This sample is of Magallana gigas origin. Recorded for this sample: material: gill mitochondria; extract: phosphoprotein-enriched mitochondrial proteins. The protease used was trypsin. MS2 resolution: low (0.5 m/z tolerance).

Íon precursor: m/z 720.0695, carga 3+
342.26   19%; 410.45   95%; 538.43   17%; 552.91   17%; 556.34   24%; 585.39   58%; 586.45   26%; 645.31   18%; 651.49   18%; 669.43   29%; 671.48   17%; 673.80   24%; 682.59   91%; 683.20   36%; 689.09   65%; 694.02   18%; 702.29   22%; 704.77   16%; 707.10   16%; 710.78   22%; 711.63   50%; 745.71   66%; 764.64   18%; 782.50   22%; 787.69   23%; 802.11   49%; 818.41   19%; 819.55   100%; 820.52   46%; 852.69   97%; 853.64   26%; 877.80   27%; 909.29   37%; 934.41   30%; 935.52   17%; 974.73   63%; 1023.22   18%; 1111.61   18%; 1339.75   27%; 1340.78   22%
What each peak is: 819.55 (y_7+) | 852.69 (y_16++) | 410.45 (y_7++) | 682.59 (y_19+++) | 745.71 (y_14++) | 689.09 (y_13++) | 974.73 (y_18++) | 585.39 (y_5+) | 802.11 (y_15++) | 820.52 (y_7+ M+1) | 909.29 (y_17++) | 934.41 (y_8+) | 669.43 (b_6+) | 1339.75 (b_13+) | 586.45 (y_5+ M+1) | 556.34 (b_5+) | 787.69 (b_15++) | 782.50 (b_7+) | 1340.78 (b_13+ M+1) | 342.26 (b_3+) | 1111.61 (b_11+) | 1023.22 (y_19++) | 651.49 (b_6-H2O+) | 645.31 (y_12++) | 935.52 (y_8+ M+1) | 552.91 (y_10++)
Potential peptides:
#1 LPMLTIISNAGLDPHPIVEK [confident]
Precursor mass error: -0.0 ppm; Residues whose order the peaks leave open: N9-A10, P14-H15, P16-K20